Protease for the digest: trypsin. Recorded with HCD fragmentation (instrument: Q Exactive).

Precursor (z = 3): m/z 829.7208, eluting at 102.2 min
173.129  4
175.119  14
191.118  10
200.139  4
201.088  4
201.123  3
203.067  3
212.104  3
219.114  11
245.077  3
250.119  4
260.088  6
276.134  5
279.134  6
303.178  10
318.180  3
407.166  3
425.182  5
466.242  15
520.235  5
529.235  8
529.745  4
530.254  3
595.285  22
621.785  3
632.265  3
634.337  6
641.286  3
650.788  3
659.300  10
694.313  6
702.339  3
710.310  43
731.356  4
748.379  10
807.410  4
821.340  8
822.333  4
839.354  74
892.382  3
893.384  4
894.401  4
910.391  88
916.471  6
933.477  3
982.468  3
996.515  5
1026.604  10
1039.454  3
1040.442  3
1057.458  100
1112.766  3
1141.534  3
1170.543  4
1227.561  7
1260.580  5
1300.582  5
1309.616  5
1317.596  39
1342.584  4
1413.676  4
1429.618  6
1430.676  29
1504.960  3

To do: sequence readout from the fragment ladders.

With m/z 829.7208 and charge 3+, the precursor has a neutral mass of 2486.141 Da.

The y ions, taken from the C-terminus, build up from water plus a proton (19.018):
y1 175.119: +156.101 = R
y2 303.178: +128.059 = Q
y3 466.242: +163.064 = Y
y4 595.285: +129.043 = E
y5 710.310: +115.025 = D
y6 839.354: +129.044 = E
y7 910.391: +71.037 = A
y8 1057.458: +147.067 = F
y9 1170.543: +113.085 = L/I
y10 1227.561: +57.018 = G
y11 1342.584: +115.023 = D
y12 1429.618: +87.034 = S
MH+ exceeds the last y ion by 1057.53, corresponding to an unassigned stretch

b ladder (N-terminus first), start = proton (1.007):
b ion 634.337: +633.330 = an unassigned stretch
b ion 748.379: +114.042 = N
b ion 1260.580: +512.201 = an unassigned stretch
b ion 1317.596: +57.016 = G
b ion 1430.676: +113.080 = L/I

From b 748.379, y 1429.618 and the neutral mass: 310.16 = an unassigned stretch

What the steps support is [633.330 Da]N[310.16 Da]SDGLFAEDEYQR; they leave the rest open. L is written for L/I.

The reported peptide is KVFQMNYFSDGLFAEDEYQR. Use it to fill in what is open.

- KVFQM: calculated 633.331, observed 633.330
- YF: calculated 310.132, observed 310.16
The whole peptide comes to 2486.121 Da, against 2486.141 measured.

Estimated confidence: 90%
Interpreted peaks:
| m/z | ion |
|---|---|
| 175.119 | y1 |
| 191.118 | internal FA-CO |
| 201.088 | internal AE |
| 203.067 | internal SD |
| 219.114 | internal FA |
| 245.077 | internal ED |
| 260.088 | internal SDG |
| 276.134 | internal FQ |
| 303.178 | y2 |
| 318.180 | internal GLF |
| 425.182 | internal NYF |
| 466.242 | y3 |
| 520.235 | y8-H2O(2+) |
| 529.235 | y8(2+) |
| 595.285 | y4 |
| 621.785 | b10-H2O(2+) |
| 634.337 | b5 |
| 650.788 | b11-NH3(2+) |
| 659.300 | b11(2+) |
| 710.310 | y5 |
| 731.356 | b6-NH3 |
| 748.379 | b6 |
| 821.340 | y6-H2O |
| 822.333 | y6-NH3 |
| 839.354 | y6 |
| 892.382 | y7-H2O |
| 910.391 | y7 |
| 1039.454 | y8-H2O |
| 1040.442 | y8-NH3 |
| 1057.458 | y8 |
| 1170.543 | y9 |
| 1227.561 | y10 |
| 1260.580 | b10 |
| 1300.582 | b11-NH3 |
| 1317.596 | b11 |
| 1342.584 | y11 |
| 1429.618 | y12 |
| 1430.676 | b12 |